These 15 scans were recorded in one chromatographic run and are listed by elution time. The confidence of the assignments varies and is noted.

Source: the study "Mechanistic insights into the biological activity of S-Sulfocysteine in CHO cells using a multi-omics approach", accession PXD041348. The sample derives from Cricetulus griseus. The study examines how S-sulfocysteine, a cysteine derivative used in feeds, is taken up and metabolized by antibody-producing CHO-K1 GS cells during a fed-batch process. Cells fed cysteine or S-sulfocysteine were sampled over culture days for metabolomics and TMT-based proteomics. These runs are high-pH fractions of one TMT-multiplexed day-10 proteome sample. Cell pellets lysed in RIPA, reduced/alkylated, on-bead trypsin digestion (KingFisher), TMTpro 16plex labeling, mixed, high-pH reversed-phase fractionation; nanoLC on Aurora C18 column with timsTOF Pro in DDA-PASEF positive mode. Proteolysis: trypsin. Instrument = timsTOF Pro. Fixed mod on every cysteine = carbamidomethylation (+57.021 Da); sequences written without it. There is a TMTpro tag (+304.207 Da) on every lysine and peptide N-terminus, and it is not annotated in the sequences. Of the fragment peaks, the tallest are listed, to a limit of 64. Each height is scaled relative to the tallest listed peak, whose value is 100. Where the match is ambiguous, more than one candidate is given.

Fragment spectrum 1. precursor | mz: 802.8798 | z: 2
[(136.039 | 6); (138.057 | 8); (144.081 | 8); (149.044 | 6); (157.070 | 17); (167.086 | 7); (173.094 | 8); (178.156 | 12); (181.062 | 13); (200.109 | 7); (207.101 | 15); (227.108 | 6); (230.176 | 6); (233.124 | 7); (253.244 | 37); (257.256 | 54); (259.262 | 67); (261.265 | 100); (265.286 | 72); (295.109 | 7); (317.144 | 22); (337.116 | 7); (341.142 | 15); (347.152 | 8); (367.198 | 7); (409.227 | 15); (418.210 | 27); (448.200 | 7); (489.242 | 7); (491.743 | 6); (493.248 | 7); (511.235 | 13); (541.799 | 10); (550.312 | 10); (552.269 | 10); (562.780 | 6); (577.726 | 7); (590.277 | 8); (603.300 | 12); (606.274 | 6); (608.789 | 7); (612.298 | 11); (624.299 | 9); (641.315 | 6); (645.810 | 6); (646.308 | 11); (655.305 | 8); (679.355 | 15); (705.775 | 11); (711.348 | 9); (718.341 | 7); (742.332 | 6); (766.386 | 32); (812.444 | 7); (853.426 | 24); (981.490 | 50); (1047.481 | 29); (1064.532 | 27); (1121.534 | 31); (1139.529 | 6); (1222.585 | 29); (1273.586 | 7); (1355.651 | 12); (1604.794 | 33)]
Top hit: TGSESSQTGTSATS
Estimated confidence: 0.99
Competing matches: none found
Modifications: only the fixed ones
Molecular formula: C56[13C]7H106N16[15N]2O30
Protein: Eukaryotic translation initiation factor 4B (Eif4b, G3IH96)
Neutral mass: 1603.745 Da
Labelled peaks:
207.101  y2
317.144  int(SQT)
347.152  y4-H2O
448.200  y5-H2O
550.312  b3
606.274  y7-H2O
679.355  b4
766.386  b5
853.426  b6
981.490  b7
1064.532  b8-H2O
1121.534  b9-H2O
1139.529  b9
1222.585  b10-H2O

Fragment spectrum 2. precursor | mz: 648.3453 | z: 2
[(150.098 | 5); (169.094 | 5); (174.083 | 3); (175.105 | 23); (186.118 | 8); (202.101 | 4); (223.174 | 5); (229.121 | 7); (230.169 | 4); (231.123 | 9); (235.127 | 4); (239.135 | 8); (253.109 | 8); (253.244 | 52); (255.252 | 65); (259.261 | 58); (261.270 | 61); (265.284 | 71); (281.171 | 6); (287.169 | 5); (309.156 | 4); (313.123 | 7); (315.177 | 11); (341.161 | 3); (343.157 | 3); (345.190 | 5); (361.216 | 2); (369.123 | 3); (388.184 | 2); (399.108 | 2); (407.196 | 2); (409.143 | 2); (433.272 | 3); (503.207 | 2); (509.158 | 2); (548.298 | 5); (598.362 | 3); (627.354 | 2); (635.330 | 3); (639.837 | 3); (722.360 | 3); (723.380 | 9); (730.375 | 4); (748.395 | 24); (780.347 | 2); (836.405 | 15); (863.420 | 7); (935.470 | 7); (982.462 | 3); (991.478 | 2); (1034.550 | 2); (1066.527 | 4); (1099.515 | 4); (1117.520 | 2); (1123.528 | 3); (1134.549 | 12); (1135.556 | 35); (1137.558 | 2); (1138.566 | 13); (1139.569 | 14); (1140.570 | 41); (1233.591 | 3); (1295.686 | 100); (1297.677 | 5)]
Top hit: QDSSNVVSR
Estimated confidence: 0.85
Competing matches: none found
Modifications: only the fixed ones
Molecular formula: C46[13C]7H91N15[15N]2O20
Neutral mass: 1294.676 Da
Labelled peaks:
361.216  y3
433.272  b1
548.298  b2
635.330  b3
639.837  prec-NH3²⁺
722.360  b4
730.375  y7-H2O
748.395  y7
836.405  b5
863.420  y8
935.470  b6
1034.550  b7
1295.686  prec

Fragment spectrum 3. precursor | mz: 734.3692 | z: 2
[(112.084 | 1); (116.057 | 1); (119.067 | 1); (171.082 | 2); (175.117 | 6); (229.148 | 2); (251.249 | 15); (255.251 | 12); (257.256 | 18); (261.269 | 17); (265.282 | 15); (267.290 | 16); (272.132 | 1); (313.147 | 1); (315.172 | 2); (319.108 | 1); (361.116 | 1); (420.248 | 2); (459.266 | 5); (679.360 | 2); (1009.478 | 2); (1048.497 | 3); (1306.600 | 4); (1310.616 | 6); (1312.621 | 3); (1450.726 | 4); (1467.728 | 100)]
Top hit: DSTASQDVANR
Estimated confidence: 0.80
Competing matches: none found
Neutral mass: 1466.724 Da
Labelled peaks:
175.117  y1
272.132  y2-NH3
420.248  b1
459.266  y4
679.360  b4
1009.478  b7
1048.497  y10
1467.728  prec

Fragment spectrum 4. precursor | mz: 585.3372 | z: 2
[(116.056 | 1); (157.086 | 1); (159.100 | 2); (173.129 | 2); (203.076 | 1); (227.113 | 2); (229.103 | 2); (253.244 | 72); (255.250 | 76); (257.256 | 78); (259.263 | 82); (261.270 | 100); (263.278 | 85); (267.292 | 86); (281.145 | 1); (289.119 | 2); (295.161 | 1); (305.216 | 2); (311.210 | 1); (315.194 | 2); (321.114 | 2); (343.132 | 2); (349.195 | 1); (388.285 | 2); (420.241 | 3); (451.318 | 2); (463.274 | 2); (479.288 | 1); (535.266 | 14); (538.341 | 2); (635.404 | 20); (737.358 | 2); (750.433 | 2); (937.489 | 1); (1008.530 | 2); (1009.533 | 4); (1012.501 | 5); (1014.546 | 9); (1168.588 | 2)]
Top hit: unassigned
Neutral mass: 1168.660 Da

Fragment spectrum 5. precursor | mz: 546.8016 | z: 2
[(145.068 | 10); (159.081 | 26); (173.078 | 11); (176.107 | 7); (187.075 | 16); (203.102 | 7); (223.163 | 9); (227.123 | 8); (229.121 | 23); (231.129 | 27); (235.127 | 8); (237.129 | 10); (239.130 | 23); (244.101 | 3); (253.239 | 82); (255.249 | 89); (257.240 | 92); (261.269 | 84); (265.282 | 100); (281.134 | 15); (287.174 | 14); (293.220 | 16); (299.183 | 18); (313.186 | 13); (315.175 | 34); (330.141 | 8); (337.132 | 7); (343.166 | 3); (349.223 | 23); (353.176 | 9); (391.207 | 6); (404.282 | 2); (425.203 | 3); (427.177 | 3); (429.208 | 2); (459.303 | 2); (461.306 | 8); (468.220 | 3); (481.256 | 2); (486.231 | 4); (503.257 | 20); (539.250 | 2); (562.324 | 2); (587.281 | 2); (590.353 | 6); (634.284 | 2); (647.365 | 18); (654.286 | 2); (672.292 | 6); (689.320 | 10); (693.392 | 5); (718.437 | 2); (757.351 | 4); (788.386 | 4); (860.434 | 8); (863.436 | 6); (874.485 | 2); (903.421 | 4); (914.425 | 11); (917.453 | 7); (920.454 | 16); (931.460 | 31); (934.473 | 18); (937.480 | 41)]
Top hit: VGEGVGDR
Estimated confidence: 0.30
Competing matches: none found
Neutral mass: 1091.589 Da
Labelled peaks:
330.141  y3-NH3
404.282  b1
429.208  y4-NH3
461.306  b2
486.231  y5-NH3
503.257  y5
590.353  b3
647.365  b4
672.292  y7-NH3
689.320  y7

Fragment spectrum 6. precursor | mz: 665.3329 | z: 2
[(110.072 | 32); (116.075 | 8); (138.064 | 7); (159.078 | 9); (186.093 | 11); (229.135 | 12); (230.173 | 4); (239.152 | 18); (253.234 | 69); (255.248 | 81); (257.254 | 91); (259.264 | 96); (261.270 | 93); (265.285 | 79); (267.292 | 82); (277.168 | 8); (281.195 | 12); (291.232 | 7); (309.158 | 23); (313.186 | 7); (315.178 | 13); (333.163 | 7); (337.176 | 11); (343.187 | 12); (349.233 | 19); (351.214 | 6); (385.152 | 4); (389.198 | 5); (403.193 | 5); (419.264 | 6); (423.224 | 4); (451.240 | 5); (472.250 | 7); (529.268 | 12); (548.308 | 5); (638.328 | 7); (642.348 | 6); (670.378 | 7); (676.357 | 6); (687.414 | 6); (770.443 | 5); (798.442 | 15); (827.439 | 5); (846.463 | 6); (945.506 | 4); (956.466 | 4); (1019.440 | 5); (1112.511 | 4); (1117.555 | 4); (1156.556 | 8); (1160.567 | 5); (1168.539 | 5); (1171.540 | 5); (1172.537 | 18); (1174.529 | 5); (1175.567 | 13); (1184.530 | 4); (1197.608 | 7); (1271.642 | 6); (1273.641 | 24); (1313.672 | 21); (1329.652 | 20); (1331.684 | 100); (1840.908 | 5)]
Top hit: not identified
Neutral mass: 1328.651 Da

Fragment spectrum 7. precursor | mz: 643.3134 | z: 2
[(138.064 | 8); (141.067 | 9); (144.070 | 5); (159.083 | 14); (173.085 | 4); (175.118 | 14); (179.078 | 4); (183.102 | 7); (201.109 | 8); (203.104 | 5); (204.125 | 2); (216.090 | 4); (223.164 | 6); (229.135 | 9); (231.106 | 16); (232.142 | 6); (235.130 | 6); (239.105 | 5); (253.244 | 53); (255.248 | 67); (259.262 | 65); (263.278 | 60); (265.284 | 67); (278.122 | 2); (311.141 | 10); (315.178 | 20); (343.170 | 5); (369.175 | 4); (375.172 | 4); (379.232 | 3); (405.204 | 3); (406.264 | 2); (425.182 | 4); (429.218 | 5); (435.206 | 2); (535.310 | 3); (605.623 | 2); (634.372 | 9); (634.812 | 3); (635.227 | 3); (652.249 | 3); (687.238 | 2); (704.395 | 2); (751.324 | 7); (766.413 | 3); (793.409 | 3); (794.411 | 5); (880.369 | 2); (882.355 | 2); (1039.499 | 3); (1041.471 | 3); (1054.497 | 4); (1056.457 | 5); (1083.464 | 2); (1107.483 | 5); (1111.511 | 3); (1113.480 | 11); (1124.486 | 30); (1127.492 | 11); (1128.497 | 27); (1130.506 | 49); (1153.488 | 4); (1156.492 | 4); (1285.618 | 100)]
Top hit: TEVCMEGR
Estimated confidence: 0.75
Competing matches: none found
Neutral mass: 1284.612 Da
Labelled peaks:
175.118  y1
232.142  y2
343.170  y3-H2O
406.264  b1
535.310  b2
634.372  b3
634.812  prec-NH3²⁺
635.227  y5-NH3
652.249  y5
751.324  y6
766.413  a4
794.411  b4
880.369  y7
1054.497  b6
1111.511  b7
1285.618  prec

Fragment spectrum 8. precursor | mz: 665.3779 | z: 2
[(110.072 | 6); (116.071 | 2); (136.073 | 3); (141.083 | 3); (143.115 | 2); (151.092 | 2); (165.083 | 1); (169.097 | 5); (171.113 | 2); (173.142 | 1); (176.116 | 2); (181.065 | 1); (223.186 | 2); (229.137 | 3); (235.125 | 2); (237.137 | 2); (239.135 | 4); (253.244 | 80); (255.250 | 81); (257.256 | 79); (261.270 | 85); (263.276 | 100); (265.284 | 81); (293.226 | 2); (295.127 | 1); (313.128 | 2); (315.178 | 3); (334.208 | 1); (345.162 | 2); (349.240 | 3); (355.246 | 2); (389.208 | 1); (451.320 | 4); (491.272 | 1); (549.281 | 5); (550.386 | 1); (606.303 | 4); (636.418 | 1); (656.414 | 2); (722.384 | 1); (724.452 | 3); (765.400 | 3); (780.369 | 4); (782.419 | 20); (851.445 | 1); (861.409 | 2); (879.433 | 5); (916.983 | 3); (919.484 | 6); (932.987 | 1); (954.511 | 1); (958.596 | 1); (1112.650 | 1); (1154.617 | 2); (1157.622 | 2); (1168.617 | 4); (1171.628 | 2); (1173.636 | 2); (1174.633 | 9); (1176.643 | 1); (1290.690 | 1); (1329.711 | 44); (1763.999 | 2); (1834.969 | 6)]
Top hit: ADDSSVK
Estimated confidence: 0.35
Competing matches: none found
Neutral mass: 1328.741 Da
Labelled peaks:
451.320  y1
491.272  b2
550.386  y2
606.303  b3
724.452  y4
780.369  b5
851.445  a6
879.433  b6
954.511  y6

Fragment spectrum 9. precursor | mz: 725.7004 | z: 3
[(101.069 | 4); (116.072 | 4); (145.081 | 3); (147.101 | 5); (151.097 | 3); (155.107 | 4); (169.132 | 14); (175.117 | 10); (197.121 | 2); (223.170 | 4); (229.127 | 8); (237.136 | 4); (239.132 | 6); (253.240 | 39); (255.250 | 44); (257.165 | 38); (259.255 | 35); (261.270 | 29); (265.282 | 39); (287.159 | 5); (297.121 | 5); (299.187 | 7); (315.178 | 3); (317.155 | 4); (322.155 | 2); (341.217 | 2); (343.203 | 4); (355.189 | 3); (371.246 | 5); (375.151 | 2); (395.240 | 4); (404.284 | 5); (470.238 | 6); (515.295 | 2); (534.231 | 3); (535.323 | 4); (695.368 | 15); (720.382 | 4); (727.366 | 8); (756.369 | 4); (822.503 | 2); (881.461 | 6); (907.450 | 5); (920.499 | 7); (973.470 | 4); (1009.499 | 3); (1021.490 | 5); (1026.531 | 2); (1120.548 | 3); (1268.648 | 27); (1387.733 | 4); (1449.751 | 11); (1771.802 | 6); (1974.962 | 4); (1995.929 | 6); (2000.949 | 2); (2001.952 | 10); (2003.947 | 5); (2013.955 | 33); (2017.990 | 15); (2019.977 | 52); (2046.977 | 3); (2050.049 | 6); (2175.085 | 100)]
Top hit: VMEGADNQGAGEQGRPVR
Estimated confidence: 0.85
Competing matches: none found
Modifications: only the fixed ones
Molecular formula: C82[13C]7H148N28[15N]2O31S
Neutral mass: 2174.079 Da
Labelled peaks:
175.117  y1
257.165  y2-NH3
371.246  y3
404.284  b1
535.323  b2
756.369  y15²⁺
881.461  y8-NH3
907.450  b6
1009.499  y10-NH3
1021.490  b7
1026.531  y10
1268.648  y12
1771.802  y17
2000.949  b17
2175.085  prec

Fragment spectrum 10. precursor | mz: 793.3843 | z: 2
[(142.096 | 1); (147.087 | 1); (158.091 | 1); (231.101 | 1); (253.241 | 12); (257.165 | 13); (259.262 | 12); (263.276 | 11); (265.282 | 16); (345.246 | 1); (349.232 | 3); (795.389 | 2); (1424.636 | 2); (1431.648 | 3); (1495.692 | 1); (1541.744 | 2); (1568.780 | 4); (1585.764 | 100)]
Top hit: CEQVTECTVR
Estimated confidence: 0.60
Competing matches: none found
Neutral mass: 1584.754 Da
Labelled peaks:
158.091  y1-NH3
257.165  y2-NH3
1585.764  prec

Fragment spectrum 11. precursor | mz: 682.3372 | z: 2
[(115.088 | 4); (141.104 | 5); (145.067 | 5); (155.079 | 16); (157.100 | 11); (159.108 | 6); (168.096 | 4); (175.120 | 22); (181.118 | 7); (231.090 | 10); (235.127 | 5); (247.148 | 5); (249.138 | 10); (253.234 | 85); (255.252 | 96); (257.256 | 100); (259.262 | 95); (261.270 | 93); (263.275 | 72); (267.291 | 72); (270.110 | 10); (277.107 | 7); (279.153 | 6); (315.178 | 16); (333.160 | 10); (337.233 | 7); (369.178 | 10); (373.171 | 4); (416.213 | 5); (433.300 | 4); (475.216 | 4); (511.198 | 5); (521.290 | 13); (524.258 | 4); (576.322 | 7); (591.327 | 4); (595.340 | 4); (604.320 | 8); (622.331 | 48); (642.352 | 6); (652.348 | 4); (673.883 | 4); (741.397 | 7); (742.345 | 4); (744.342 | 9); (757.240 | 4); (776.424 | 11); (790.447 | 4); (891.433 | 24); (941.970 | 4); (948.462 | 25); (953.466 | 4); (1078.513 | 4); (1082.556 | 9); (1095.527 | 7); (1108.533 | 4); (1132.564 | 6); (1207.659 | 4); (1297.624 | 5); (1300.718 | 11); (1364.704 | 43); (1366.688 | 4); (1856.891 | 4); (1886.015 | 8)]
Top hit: ESTPGDGPSVN
Estimated confidence: 0.65
Competing matches: none found
Neutral mass: 1362.660 Da
Labelled peaks:
416.213  y4
521.290  b2
604.320  b3-H2O
622.331  b3
742.345  y8
776.424  b5
891.433  b6
948.462  b7
1132.564  b9

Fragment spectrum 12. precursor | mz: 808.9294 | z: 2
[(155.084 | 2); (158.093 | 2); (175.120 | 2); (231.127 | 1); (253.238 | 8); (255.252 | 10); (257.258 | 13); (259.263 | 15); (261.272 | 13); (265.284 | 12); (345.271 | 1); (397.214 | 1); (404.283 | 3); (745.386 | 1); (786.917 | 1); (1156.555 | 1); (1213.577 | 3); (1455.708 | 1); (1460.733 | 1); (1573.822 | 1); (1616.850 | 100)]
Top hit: VGPGAGEAATPETR
Estimated confidence: 0.90
Competing matches: none found
Modifications: only the fixed ones
Molecular formula: C62[13C]7H114N18[15N]2O24
Protein: Wolframin (Wfs1, G3GWD5)
Neutral mass: 1615.844 Da
Labelled peaks:
158.093  y1-NH3
175.120  y1
404.283  b1
745.386  y7
1156.555  y12
1213.577  y13
1616.850  prec

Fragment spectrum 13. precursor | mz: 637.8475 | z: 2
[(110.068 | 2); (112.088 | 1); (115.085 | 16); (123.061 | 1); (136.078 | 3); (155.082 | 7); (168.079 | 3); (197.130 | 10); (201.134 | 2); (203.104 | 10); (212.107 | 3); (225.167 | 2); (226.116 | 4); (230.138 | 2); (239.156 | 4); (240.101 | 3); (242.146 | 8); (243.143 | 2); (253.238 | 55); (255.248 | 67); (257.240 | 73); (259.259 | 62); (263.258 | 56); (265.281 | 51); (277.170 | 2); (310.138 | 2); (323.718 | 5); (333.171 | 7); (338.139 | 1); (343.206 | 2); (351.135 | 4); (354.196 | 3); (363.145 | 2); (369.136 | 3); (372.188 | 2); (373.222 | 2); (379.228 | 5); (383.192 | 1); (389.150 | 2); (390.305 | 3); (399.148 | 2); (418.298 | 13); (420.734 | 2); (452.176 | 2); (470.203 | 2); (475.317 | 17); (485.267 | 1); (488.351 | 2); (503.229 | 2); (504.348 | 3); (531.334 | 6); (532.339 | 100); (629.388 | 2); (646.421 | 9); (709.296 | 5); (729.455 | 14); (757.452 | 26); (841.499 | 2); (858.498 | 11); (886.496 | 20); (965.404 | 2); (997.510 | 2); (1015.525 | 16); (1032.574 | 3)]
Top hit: LGGPQEEQI
Estimated confidence: 0.99
Competing matches: none found
Modifications: only the fixed ones
Molecular formula: C49[13C]7H92N12[15N]2O19
Neutral mass: 1273.680 Da
Labelled peaks:
390.305  a1
418.298  b1
475.317  b2
504.348  a3
532.339  b3
629.388  b4
729.455  a5
757.452  b5
858.498  a6
886.496  b6
997.510  b7-H2O
1015.525  b7

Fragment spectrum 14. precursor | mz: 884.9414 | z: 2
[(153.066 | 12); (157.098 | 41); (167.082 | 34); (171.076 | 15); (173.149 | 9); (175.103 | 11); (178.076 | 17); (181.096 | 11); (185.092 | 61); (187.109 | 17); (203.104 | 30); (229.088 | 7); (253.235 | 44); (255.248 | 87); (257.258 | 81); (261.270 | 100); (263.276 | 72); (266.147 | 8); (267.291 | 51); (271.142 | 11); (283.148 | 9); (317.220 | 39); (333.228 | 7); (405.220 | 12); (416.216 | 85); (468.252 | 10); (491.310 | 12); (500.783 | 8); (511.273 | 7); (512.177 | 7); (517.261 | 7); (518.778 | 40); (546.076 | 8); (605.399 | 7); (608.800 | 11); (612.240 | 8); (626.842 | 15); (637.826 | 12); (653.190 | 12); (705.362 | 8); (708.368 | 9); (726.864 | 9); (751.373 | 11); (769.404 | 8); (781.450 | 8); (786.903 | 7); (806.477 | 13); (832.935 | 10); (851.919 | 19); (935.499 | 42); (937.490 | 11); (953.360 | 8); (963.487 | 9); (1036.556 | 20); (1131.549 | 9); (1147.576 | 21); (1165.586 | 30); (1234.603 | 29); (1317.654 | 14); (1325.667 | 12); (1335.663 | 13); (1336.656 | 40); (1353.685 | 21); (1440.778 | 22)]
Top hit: VSIDSETESTPSVN
Estimated confidence: 0.90
Competing matches: none found
Modifications: only the fixed ones
Molecular formula: C67[13C]7H122N16[15N]2O31
Neutral mass: 1767.868 Da
Labelled peaks:
416.216  y4
491.310  b2
517.261  y5
935.499  b6
1036.556  b7
1147.576  b8-H2O
1165.586  b8
1234.603  b9-H2O
1325.667  a10
1335.663  b10-H2O
1353.685  b10

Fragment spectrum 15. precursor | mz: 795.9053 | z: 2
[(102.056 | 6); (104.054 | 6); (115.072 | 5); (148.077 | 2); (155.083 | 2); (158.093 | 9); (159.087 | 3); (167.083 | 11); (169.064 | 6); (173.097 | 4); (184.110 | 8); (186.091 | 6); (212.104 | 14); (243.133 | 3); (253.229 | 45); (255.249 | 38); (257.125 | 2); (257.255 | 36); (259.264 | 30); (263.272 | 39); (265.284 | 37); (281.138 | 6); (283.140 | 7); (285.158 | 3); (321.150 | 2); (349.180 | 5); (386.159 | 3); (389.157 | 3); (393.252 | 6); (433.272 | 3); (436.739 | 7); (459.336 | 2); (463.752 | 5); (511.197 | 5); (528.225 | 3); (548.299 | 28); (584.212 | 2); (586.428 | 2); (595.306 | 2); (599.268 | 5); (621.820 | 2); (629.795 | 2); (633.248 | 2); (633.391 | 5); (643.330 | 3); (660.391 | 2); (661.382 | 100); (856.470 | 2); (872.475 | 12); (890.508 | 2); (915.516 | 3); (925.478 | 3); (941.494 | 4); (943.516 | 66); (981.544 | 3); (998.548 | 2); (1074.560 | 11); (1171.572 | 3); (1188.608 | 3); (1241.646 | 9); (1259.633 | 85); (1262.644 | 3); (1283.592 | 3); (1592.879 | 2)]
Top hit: QDLPNAMNAAEI
Estimated confidence: 0.99
Competing matches: none found
Modifications: only the fixed ones
Molecular formula: C61[13C]7H112N16[15N]2O23S
Neutral mass: 1589.796 Da
Labelled peaks:
102.056  E immonium
104.054  M immonium
212.104  int(PN)
243.133  y2-H2O
257.125  int(NAA)
283.140  int(PNA)
433.272  b1
528.225  int(PNAMN)
548.299  b2
633.391  a3
661.382  b3
872.475  b5
915.516  a6
943.516  b6
1074.560  b7
1171.572  b8-NH3
1188.608  b8
1259.633  b9